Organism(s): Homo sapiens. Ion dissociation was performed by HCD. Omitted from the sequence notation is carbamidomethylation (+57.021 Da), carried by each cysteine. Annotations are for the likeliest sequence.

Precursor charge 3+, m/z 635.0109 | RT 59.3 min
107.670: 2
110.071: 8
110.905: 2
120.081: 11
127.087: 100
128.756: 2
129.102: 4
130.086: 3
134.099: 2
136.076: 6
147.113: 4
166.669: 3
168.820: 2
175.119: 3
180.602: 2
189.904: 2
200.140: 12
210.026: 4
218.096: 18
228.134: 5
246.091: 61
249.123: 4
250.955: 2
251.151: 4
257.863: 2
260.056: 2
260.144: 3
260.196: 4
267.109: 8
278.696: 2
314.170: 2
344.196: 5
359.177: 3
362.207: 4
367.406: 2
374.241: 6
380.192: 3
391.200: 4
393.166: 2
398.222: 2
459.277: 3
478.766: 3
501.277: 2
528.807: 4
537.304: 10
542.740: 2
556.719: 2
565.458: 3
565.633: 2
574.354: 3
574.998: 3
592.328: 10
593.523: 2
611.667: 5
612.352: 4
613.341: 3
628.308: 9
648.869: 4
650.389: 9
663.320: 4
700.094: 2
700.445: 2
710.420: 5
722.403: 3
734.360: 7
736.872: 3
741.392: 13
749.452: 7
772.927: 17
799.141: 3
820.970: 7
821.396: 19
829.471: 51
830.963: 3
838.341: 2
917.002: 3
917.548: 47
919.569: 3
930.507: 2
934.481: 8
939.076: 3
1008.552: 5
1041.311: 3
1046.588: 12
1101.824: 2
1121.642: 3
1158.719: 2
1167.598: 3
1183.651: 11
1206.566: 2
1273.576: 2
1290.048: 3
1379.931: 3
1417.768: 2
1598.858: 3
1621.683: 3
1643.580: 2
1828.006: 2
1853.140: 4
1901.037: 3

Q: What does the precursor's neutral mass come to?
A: 1902.011 Da, i.e. (m/z − 1.00728) × 3.

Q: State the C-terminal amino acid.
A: Lysine, K.

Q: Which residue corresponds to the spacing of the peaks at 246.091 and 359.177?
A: With a residue mass of 113.084, leucine or isoleucine (L/I) matches the gap of 113.086.

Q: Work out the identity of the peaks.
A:
- b2, 246.091
- y14++, 829.471
- y8, 917.548
- a2, 218.096
- y13++, 772.927
- y9, 1046.588
- NL-CO internal, 200.140
- imm. F, 120.081
- y10, 1183.651
- y4, 537.304
- y10++, 592.328
- y5, 650.389
- HE internal, 267.109
- imm. H, 110.071
- y6, 749.452
- imm. Y, 136.076
- y3, 374.241
- LTF-H2O internal, 344.196
- NL internal, 228.134
- LH internal, 251.151
- y1-H2O, 129.102
- y11++, 648.869
- LTF internal, 362.207
- y1, 147.113
- y2, 260.196
- LYN internal, 391.200
- TF internal, 249.123
- y12++, 722.403
- y8++, 459.277
- b3, 359.177
- LHE internal, 380.192
- y1-NH3, 130.086
- FLH internal, 398.222

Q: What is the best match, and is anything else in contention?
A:
* [Carbamyl]-AMLTFLHEPAVLYNLK, very strong